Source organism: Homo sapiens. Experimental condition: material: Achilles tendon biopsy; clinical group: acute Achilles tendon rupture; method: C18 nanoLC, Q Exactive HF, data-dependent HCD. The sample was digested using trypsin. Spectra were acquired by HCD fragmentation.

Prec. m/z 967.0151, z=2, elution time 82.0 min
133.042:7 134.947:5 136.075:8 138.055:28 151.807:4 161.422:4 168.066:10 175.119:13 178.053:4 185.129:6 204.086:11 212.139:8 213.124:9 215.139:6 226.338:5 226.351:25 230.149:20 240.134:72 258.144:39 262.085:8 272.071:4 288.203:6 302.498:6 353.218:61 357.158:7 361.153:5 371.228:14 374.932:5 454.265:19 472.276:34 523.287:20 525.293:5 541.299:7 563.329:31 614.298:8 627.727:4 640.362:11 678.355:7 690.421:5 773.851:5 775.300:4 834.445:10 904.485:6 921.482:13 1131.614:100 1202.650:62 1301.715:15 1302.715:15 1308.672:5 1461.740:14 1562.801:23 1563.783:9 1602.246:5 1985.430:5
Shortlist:
#1 [+57.0215]-VTLTC[+57.0215]VAPLSGVDFQLR	leaning
Precursor neutral mass: 1932.016 Da
Matched peaks: y1 +R 175.119 | y2 +L 288.203 | y4 +FQ 563.329 | y5 +D 678.355 | y7 +GV 834.445 | y8 +S 921.482 | y10 +PL 1131.614 | y11 +A 1202.650 | y12 +V 1301.715 | y13 +C[+57.0215] 1461.740 | y14 +T 1562.801 | b2 +[+57.0215]-VT 258.144 | b3 +L 371.228 | b4 +T 472.276 | b2-18 240.134 | b3-18 353.218 | b4-18 454.265 | b5-18 614.298 | a2 230.149 | int TL 215.139 | int TC[+57.0215] 262.085 | int TC[+57.0215]V 361.153 | imm C(cam) 133.042 | y12 M+1 1302.715